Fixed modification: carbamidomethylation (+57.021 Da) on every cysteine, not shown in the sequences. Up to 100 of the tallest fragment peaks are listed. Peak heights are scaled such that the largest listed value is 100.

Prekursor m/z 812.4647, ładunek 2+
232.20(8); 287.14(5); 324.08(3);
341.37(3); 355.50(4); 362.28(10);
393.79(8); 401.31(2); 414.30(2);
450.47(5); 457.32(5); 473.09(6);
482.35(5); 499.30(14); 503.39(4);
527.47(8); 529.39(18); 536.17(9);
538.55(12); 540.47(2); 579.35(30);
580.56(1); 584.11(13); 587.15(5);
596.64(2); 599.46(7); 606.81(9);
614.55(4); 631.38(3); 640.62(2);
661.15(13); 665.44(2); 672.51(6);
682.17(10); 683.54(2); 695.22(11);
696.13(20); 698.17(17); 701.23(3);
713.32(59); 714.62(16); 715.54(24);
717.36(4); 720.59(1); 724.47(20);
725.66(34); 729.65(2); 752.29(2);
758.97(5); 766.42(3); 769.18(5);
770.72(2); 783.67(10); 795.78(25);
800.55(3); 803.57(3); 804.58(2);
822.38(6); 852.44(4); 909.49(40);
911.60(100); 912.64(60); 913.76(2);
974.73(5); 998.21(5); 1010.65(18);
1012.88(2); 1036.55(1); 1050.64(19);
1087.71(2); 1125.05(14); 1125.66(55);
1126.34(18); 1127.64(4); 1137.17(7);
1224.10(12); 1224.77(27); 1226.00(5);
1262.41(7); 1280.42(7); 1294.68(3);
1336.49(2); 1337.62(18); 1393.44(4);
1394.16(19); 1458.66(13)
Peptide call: TGQIVDVPVGQ[+0.9840]ALLGR, probability 0.95
PTMs: deamidation on Q11
Monoisotopic mass: 1622.8992 Da
Error: +9.6 ppm
Cleavages seen: 8 of 15
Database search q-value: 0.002
Protein match: ATP synthase subunit alpha (M408DRAFT_187180, A0A0C2X3P9)
Fragment matches: 232.20: y(2), 529.39: y(5), 715.54: y(7), 911.60: y(9), 1010.65: y(10), 1125.66: y(11), 1224.77: y(12), 287.14: b(3), 499.30: b(5), 713.32: b(7), 909.49: b(9), 724.47: y(14)-H2O++, 482.35: b(5)-NH3, 803.57: precursor-H2O++, 912.64: y(9) isotope

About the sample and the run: The sample comes from Serendipita vermifera MAFF 305830. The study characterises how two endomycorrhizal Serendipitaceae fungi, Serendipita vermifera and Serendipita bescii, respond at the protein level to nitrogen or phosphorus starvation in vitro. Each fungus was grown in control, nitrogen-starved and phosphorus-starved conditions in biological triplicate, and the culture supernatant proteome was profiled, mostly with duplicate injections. Sample details: method: 2D LC-MS/MS, LTQ Orbitrap. Digestion enzyme: trypsin. Fragment m/z values are accurate only to about 0.5.